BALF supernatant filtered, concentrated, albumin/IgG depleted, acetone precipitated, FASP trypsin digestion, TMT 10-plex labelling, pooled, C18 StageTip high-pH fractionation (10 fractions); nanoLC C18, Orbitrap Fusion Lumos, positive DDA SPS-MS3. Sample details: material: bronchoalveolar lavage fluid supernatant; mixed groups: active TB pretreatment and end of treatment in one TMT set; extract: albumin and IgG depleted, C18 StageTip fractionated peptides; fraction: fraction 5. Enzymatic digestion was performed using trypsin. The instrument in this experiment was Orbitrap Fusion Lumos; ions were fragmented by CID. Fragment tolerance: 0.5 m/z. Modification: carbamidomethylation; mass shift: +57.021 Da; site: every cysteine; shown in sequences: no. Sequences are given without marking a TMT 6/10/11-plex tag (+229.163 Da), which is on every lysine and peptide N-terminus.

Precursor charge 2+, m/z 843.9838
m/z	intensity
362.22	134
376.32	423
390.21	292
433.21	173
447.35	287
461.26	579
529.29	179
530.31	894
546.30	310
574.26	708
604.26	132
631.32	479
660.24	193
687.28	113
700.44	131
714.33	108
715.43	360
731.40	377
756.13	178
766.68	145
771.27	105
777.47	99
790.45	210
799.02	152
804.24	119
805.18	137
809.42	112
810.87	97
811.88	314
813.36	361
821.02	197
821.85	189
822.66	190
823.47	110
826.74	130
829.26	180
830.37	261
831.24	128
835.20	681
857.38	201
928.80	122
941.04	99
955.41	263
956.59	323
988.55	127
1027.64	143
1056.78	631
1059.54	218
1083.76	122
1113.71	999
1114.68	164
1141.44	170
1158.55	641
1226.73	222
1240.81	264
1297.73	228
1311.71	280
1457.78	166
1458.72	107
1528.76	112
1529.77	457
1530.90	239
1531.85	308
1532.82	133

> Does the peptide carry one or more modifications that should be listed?
The answer is no.

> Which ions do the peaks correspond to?
376.32 [y1 +K]; 447.35 [y2 +A]; 660.24 [y4 +NV]; 731.40 [y5 +A]; 830.37 [y6 +V]; 1056.78 [y8 +PE]; 1113.71 [y9 +G]; 1226.73 [y10 +L]; 1297.73 [y11 +A]; 390.21 [b1 +C]; 461.26 [b2 +A]; 574.26 [b3 +L]; 631.32 [b4 +G]; 857.38 [b6 +PE]; 956.59 [b7 +V]; 1027.64 [b8 +A]; 1141.44 [b9 +N]; 1240.81 [b10 +V]; 1311.71 [b11 +A]; 362.22 [a1]; 433.21 [a2]; 700.44 [a5]; 529.29 [y3-17 or y8^2]; 546.30 [y3 or a3]; 835.20 [prec-18^2]; 831.24 [y6 isotope]; 1114.68 [y9 isotope]

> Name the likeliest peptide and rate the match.
CALGPEVANVAK (high)